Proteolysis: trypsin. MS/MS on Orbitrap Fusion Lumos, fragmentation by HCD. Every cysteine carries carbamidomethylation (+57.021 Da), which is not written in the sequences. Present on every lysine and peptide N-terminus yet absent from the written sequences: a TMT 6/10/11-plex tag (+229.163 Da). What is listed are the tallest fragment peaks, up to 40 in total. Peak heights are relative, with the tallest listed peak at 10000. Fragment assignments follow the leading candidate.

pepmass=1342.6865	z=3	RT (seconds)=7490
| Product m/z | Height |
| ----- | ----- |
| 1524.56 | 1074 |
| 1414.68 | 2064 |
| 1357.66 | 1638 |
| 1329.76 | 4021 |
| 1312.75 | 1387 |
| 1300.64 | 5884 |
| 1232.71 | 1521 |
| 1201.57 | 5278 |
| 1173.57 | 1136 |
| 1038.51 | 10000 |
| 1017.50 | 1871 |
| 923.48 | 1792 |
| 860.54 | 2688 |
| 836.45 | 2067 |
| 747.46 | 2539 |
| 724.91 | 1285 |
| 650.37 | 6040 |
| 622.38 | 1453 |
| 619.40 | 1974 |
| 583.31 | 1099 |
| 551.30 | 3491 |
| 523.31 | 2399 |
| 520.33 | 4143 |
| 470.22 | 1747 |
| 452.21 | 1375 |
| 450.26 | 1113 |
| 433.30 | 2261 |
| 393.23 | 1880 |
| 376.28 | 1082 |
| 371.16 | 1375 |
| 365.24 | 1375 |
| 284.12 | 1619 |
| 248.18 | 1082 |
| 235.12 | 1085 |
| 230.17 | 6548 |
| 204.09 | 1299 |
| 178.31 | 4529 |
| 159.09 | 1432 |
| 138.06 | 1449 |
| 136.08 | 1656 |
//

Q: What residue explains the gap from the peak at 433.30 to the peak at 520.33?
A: Difference 87.03, in line with serine (S) (residue mass 87.03).

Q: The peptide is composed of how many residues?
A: The peptide is 33 residues long.

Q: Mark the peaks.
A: 376.28 y1, 433.30 y2, 520.33 y3, 619.40 y4, 747.46 y5, 860.54 y6, 1232.71 y10, 1329.76 y11, 393.23 b1, 450.26 b2, 551.30 b3, 650.37 b4, 836.45 b5, 923.48 b6, 1038.51 b7, 1201.57 b8, 1300.64 b9, 1357.66 b10, 1414.68 b11, 724.91 y12-H2O(2+), 365.24 a1, 523.31 a3, 622.38 a4, 1173.57 a8, 235.12 internal HP, 284.12 internal PGE, 371.16 internal PGES, 470.22 internal PGESV, 583.31 internal PGESVI, 136.08 Y immonium, 159.09 W immonium, 230.17 whole tag

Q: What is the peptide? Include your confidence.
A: YGTVWSDYVGGTQGDLEEIFLHPGESVIQVSGK
Match confidence: confident, 99%

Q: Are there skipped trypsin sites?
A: Count: 0.